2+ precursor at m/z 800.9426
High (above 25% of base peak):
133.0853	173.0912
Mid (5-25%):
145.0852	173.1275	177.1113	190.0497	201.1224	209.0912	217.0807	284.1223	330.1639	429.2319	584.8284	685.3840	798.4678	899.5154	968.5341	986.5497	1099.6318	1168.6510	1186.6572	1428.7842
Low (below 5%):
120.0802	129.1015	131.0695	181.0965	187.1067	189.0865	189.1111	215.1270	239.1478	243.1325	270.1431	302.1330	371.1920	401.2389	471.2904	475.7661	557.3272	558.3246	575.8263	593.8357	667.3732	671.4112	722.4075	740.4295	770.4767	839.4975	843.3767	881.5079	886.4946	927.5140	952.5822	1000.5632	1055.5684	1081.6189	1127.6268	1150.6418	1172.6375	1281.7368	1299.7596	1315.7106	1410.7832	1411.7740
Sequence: SEIVKQITSISIEPG (confidence 99%)
Mods: none; Molecular formula: C70H121N17O25; Precursor error: -0.8 ppm; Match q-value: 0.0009; Protein: Small ribosomal subunit protein uS10 (RPS20, P60866); Organism: Homo sapiens; Neutral mass: 1599.871 Da
Peaks accounted for: 173.0912 [y2]; 330.1639 [b3]; 798.4678 [b7]; 1168.6510 [b11-H2O]; 1428.7842 [b13]; 899.5154 [b8]; 284.1223 [y3-H2O]; 217.0807 [b2]; 584.8284 [b11-H2O^2]; 986.5497 [b9]; 1099.6318 [b10]; 201.1224 [internal SI]; 685.3840 [b6]; 173.1275 [internal SI-CO]; 968.5341 [b9-H2O]; 1186.6572 [b11]; 429.2319 [b4]; 593.8357 [b11^2]; 1081.6189 [b10-H2O]; 1411.7740 [b13-H2O+i]; 770.4767 [a7]; 302.1330 [y3]; 1410.7832 [b13-H2O]; 881.5079 [b8-H2O]; 401.2389 [a4]; 667.3732 [b6-H2O]; 189.0865 [a2]; 1172.6375 [y11]; 1281.7368 [b12-H2O]; 243.1325 [internal EI]; 557.3272 [b5]; 471.2904 [internal KQIT]

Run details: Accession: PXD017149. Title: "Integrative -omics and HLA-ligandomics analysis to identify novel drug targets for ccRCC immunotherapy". The sample analysed here came from Homo sapiens. Experimental condition: material: tumor tissue; clinical group: clear cell renal cell carcinoma; extract: HLA class II peptides (Tü39 and L243 immunoprecipitation). Take into account that no protease digestion was applied to these peptides. How were the spectra acquired? On LTQ Orbitrap, using HCD.